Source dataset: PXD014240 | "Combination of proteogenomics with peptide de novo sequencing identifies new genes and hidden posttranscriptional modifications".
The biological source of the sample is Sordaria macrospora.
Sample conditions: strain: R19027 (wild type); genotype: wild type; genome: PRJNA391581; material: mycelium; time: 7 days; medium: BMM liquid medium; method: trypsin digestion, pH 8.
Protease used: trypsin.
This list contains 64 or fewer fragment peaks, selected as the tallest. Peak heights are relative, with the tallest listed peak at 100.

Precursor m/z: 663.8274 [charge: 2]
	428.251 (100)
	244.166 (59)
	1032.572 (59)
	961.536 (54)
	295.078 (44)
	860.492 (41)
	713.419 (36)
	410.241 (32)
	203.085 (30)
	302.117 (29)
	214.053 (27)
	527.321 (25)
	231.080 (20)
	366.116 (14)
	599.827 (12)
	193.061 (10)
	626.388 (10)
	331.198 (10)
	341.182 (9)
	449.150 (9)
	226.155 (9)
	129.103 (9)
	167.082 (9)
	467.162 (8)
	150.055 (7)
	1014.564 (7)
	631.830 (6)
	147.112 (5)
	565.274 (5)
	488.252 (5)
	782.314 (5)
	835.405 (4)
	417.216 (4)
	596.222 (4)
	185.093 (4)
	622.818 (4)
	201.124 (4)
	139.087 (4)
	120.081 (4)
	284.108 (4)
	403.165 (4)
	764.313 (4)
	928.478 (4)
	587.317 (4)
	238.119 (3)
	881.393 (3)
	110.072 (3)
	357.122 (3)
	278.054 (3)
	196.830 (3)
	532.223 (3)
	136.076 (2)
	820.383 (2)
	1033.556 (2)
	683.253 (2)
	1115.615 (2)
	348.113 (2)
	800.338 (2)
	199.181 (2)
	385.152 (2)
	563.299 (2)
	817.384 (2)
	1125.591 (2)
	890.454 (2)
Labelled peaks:
* 147.11 = y1
* 244.17 = y2
* 331.20 = y3
* 428.25 = y4
* 527.32 = y5
* 626.39 = y6
* 713.42 = y7
* 860.49 = y8
* 961.54 = y9
* 1032.57 = y10
* 295.08 = b2
* 366.12 = b3
* 467.16 = b4
* 800.34 = b7
* 129.10 = y1-H2O
* 226.16 = y2-H2O
* 410.24 = y4-H2O
* 1014.56 = y10-H2O
* 1115.62 = y11-CH4SO
* 231.08 = b2-CH4SO
* 302.12 = b3-CH4SO
* 403.17 = b4-CH4SO
* 449.15 = b4-H2O
* 596.22 = b5-H2O
* 683.25 = b6-H2O
* 782.31 = b7-H2O
* 835.41 = b8-CH4SO
* 881.39 = b8-H2O
* 631.83 = p-CH4SO²⁺
* 167.08 = PS-H2O internal
* 185.09 = PS internal
* 120.08 = F immonium
Likeliest peptide: M[Oxidation]M[Oxidation]ATFSVVPSPK
Conf.: almost certain, 99%
Modified residues: oxidation on M1 and oxidation on M2
Chemical formula: C58H95N13O18S2
Monoisotopic mass: 1325.6359 Da
Share of listed intensity explained: 78%
Backbone bonds with an ion: 10 of 11
Precursor neutral mass: 1325.640 Da
Order taken from the database: none